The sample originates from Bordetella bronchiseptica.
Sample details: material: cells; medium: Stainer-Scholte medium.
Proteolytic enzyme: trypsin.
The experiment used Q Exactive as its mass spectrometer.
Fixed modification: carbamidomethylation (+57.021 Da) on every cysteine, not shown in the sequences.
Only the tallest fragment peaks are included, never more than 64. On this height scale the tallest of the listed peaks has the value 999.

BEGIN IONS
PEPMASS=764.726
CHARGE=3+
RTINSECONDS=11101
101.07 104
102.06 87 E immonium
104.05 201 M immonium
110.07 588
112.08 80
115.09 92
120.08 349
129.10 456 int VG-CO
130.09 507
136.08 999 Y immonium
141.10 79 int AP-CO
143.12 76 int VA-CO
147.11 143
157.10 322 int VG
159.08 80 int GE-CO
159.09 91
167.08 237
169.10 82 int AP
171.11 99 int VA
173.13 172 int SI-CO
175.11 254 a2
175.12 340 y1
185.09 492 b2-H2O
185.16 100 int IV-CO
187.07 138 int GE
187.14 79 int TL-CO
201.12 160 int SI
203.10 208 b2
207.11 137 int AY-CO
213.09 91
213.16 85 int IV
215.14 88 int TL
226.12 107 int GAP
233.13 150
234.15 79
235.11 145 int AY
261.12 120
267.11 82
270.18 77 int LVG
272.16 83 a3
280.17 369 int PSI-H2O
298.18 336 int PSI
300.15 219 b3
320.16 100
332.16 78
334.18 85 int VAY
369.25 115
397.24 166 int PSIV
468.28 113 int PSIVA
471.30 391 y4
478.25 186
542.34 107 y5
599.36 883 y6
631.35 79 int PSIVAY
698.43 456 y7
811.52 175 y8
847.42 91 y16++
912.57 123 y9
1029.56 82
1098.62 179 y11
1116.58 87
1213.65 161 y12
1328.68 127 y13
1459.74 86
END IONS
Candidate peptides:
#1 TTPSIVAYMDDGETLVGAPAKR: 99%
Modified residues: none
Calculated mass: 2291.1467 Da
Intensity explained: 73%
Cleavages seen: 13 of 21
Taxon: Bordetella bronchiseptica